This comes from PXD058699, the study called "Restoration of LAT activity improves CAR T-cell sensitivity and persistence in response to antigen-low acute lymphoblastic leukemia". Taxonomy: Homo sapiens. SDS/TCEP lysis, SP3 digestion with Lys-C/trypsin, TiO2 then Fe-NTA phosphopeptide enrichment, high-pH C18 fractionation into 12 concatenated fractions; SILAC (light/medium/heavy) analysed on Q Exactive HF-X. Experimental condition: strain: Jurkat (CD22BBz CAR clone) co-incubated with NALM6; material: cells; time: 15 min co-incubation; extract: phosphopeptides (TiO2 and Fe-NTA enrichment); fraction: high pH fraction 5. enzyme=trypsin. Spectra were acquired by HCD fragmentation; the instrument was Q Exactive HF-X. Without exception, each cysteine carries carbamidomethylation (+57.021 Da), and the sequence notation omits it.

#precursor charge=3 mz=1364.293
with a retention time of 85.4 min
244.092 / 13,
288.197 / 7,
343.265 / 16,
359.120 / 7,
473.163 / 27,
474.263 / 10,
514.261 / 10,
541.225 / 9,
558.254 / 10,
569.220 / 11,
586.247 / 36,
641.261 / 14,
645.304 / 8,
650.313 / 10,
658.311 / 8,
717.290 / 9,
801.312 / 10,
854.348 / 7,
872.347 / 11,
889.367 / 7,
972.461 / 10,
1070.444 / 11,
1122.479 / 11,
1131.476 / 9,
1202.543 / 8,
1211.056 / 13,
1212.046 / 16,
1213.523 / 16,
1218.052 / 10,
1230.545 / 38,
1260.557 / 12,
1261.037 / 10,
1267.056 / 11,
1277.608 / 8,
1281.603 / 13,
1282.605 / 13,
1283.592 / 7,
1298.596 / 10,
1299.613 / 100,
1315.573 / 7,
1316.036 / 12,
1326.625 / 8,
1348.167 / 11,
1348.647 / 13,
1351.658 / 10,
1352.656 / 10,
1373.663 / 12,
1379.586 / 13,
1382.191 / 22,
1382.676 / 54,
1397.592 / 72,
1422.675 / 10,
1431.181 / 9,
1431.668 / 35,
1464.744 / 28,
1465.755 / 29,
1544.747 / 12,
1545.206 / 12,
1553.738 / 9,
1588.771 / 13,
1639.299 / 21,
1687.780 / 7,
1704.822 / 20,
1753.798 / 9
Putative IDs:
  NEDNIMTAQNVPLK[Label:2H(4)]PQTSGYTCNIPTESNLDS[Phospho]GEHK[Label:2H(4)] (confidence 90%)
Mods: a SILAC label on K14, phosphorylation on S32 and a SILAC label on K36 | Molecular formula: C166H257[2H]8N48O66PS2 | Monoisotopic mass: 4089.8537 Da | Share of listed intensity explained: 53% | Bonds covered: 13 of 35 | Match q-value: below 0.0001 | Protein: Centromere protein C (CENPC, Q03188) | Protein positions: 642-677 | Species: Homo sapiens | Neutral mass: 4089.857 Da | Residues the ladder does not order: N1-E2, T7-A8, Q9-N10, P12-I24, P25-E27, S28-D31, G33-E34, H35-K36
Annotation: 288.197 (y2) | 474.263 (y4) | 641.261 (y5) | 1070.444 (y9) | 1397.592 (y12) | 1431.181 (y25(2+)) | 1687.780 (y30(2+)) | 244.092 (b2) | 359.120 (b3) | 473.163 (b4) | 586.247 (b5) | 717.290 (b6) | 889.367 (b8) | 1131.476 (b10) | 1230.545 (b11) | 658.311 (y6-H3PO4) | 972.461 (y9-H3PO4) | 1299.613 (y12-H3PO4) | 1379.586 (y12-H2O) | 650.313 (y12-H3PO4(2+)) | 1211.056 (y22-H3PO4(2+)) | 1382.191 (y25-H3PO4(2+)) | 569.220 (b5-NH3) | 801.312 (b7-NH3) | 872.347 (b8-NH3) | 1213.523 (b11-NH3) | 1422.675 (b13-H2O) | 558.254 (a5) | 1202.543 (a11) | 343.265 (internal PLK[Label:2H(4)])